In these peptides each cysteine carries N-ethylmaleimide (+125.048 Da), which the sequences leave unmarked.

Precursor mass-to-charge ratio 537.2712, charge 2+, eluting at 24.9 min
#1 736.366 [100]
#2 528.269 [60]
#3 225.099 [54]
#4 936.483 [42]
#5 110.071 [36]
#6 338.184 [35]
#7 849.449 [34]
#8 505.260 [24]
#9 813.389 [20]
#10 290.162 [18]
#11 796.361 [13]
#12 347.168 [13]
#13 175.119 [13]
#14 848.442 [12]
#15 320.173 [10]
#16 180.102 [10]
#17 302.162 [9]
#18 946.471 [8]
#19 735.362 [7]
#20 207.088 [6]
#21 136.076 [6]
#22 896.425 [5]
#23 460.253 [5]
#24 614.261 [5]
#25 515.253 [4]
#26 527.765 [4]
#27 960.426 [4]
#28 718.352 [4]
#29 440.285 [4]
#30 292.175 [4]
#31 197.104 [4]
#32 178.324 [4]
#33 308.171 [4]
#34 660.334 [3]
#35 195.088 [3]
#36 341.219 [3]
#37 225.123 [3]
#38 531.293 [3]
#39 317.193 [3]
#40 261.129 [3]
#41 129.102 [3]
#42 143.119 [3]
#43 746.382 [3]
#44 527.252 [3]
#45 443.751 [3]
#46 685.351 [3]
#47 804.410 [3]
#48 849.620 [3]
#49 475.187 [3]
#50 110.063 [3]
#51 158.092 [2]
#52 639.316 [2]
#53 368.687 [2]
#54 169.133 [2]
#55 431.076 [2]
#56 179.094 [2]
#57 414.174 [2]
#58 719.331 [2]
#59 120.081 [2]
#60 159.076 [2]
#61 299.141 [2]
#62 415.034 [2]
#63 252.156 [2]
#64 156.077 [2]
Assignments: [(175.119, "y1 +R"), (639.316, "y5"), (849.449, "y7 +IP"), (936.483, "y8 +S"), (225.099, "b2 +HS"), (338.184, "b3 +I"), (736.366, "b7"), (368.687, "b7^2"), (158.092, "y1-NH3"), (719.331, "y6-NH3"), (207.088, "b2-H2O"), (320.173, "b3-H2O"), (718.352, "b7-H2O"), (197.104, "a2"), (528.269, "precursor-H2O^2"), (110.071, "imm. H"), (136.076, "imm. Y")]
Possible sequences:
1. HSIPTAEYR (very high)
Precursor mass error: -2.2 ppm
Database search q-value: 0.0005
Order taken from the database: T5-E7

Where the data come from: The study's record names Yarrowia lipolytica and Rhodotorula toruloides. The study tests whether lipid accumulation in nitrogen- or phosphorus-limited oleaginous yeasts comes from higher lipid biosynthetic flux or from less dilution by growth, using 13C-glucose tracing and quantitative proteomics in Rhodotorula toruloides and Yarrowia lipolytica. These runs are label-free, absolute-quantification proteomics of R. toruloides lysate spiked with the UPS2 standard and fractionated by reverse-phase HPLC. Experimental condition: strain: IFO0880; material: cells; method: label-free data-dependent acquisition, Orbitrap Fusion Lumos. The protein sample was treated with trypsin for digestion. MS/MS fragmentation: HCD.